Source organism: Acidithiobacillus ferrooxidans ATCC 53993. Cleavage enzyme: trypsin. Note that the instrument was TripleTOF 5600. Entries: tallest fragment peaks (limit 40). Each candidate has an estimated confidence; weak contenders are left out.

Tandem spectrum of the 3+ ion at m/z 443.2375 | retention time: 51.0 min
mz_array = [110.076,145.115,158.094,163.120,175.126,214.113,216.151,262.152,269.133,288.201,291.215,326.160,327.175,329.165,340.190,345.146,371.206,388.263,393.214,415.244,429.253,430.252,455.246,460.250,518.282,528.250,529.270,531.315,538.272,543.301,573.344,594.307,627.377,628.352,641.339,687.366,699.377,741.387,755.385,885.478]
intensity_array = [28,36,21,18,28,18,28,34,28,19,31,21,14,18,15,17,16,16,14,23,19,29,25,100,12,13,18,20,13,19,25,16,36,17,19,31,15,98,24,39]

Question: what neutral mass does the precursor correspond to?
1326.691 Da, the result of (m/z minus 1.00728) times 3.

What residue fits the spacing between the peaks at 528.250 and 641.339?
The distance between the peaks is 113.089, which fits the residue mass of leucine or isoleucine (L/I), 113.084.

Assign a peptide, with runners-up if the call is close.
1) [iTRAQ4plex]-ISDINIHESR	near certain, 99%

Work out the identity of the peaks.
{"158.094": "y1-NH3", "262.152": "y2", "460.250": "b3", "528.250": "y4", "573.344": "b4", "641.339": "y5", "687.366": "b5", "755.385": "y6"}